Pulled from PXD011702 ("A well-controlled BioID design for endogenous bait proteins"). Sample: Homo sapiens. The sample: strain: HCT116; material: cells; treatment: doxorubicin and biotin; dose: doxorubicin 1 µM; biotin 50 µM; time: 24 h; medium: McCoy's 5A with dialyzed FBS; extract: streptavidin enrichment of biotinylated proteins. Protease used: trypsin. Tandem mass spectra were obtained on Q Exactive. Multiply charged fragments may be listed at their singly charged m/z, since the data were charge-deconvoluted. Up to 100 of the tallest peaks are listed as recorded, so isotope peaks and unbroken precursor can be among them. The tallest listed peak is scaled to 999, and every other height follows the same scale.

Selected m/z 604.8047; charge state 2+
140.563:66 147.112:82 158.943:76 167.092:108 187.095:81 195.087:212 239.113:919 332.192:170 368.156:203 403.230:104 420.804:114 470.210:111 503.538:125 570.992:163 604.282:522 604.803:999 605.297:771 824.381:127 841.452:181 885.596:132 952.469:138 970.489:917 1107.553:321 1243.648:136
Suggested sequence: THETLSHAGQK, 99%
Modifications: none; Error: +0.2 ppm; Intensity explained: 57%; Bonds covered: 6 of 10; Protein match: Tumor protein D53 (TPD52L1, Q16890); Protein positions: 99-109
Fragment assignments:
- 604.803: precursor^2+
- 239.113: b2
- 970.489: y9
- 1107.553: y10
- 368.156: b3
- 841.452: y8
- 332.192: y3
- 403.230: y4
- 147.112: y1